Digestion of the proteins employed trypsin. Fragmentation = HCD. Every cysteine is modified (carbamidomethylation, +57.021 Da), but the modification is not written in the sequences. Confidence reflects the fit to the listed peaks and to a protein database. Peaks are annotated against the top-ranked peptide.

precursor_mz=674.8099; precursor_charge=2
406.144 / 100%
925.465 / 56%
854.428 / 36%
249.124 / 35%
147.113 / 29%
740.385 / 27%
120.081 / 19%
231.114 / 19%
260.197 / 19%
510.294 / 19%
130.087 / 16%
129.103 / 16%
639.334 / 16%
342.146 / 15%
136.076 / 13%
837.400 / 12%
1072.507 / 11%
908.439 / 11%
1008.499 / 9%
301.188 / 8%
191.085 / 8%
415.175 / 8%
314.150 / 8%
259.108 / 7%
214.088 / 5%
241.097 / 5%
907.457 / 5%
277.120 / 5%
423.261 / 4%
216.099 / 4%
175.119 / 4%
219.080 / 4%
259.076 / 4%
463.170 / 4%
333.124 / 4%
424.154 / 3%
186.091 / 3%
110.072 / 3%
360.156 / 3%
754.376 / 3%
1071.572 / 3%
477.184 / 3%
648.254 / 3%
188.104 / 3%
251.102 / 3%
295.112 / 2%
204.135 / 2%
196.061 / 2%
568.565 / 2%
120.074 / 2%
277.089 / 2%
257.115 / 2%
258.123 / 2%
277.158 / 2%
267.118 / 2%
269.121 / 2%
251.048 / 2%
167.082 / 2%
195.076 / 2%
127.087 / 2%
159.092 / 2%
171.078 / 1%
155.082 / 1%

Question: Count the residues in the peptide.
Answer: The peptide has 11 residues.

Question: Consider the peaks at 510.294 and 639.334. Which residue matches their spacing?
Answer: The match is glutamate (E): gap 129.040, residue mass 129.043.

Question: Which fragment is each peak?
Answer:
147.113 → y1
260.197 → y2
423.261 → y3
510.294 → y4
639.334 → y5
740.385 → y6
854.428 → y7
925.465 → y8
1072.507 → y9
277.120 → b2
424.154 → b3
129.103 → y1-H2O
130.087 → y1-NH3
837.400 → y7-NH3
907.457 → y8-H2O
908.439 → y8-NH3
1008.499 → y9-CH4SO
259.108 → b2-H2O
360.156 → b3-CH4SO
406.144 → b3-H2O
477.184 → b4-H2O
249.124 → a2
188.104 → internal NT-CO
191.085 → internal M[Oxidation]A-CO
216.099 → internal NT
219.080 → internal M[Oxidation]A
251.102 → internal SY
267.118 → internal FM[Oxidation]-CO
277.158 → internal YL
295.112 → internal FM[Oxidation]
333.124 → internal M[Oxidation]AN
120.081 → Imm-F
136.076 → Imm-Y

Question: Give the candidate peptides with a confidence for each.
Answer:
- EFM[Oxidation]ANTESYLK [99%]

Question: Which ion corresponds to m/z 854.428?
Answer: The peak at m/z 854.428 is the ion y7, which here means the last 7 residues (NTESYLK), charge 1+.